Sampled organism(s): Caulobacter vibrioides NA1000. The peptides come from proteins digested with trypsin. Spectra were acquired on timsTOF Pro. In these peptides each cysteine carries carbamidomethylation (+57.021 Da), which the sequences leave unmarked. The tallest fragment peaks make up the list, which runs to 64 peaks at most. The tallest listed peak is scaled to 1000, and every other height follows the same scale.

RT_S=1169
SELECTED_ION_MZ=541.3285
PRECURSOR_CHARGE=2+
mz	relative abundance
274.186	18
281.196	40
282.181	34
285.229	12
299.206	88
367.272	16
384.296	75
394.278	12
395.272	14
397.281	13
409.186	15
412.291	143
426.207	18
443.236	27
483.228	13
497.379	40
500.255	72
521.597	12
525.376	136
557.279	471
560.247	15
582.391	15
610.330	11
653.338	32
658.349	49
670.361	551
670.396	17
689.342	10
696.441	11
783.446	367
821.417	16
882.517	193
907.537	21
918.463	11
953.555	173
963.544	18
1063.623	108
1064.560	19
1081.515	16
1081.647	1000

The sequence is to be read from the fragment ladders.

The neutral mass calculated from the precursor m/z 541.3285 and charge 2+ is 1080.642 Da.

Reading from the C-terminal end, the y series starts at water plus a proton (19.018):
y(n) 443.236: +424.218 = an open gap
y(n) 500.255: +57.019 = G
y(n) 557.279: +57.024 = G
y(n) 670.361: +113.082 = L/I
y(n) 783.446: +113.085 = L/I
y(n) 882.517: +99.071 = V
y(n) 953.555: +71.038 = A
From the last y ion to the intact peptide (MH+): 128.09 = K

From the N-terminus, the b series, with one proton (1.007) as its origin:
b(n) 299.206: +298.199 = an open gap
b(n) 412.291: +113.085 = L/I
b(n) 525.376: +113.085 = L/I
b(n) 582.391: +57.015 = G
b(n) 696.441: +114.050 = possibly N, or G + G
b(n) 907.537: +211.096 = perhaps N + P (order unknown)
Mass difference, last b ion to MH+ minus H2O: 156.10 = R

b 696.441 plus y 443.236 differs from the neutral mass plus two protons by 57.02 = G

Putting the steps together: KAVLLGGG(211.096 Da)R. This is not a full sequence. Any L could be I.

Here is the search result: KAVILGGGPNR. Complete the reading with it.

211.096 Da is PN, whose residues add up to 211.096.
Peptide mass: 1080.640 Da (calculated).

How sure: 0.99
Peak labels: 281.20 -> b3-H2O, 282.18 -> b3-NH3, 299.21 -> b3, 384.30 -> a4, 394.28 -> b4-H2O, 397.28 -> int AVIL, 412.29 -> b4, 426.21 -> y4-NH3, 443.24 -> y4, 483.23 -> y5-NH3, 497.38 -> a5, 500.26 -> y5, 525.38 -> b5, 557.28 -> y6, 582.39 -> b6, 653.34 -> y7-NH3, 670.36 -> y7, 696.44 -> b8, 783.45 -> y8, 882.52 -> y9, 907.54 -> b10, 953.56 -> y10, 1081.65 -> p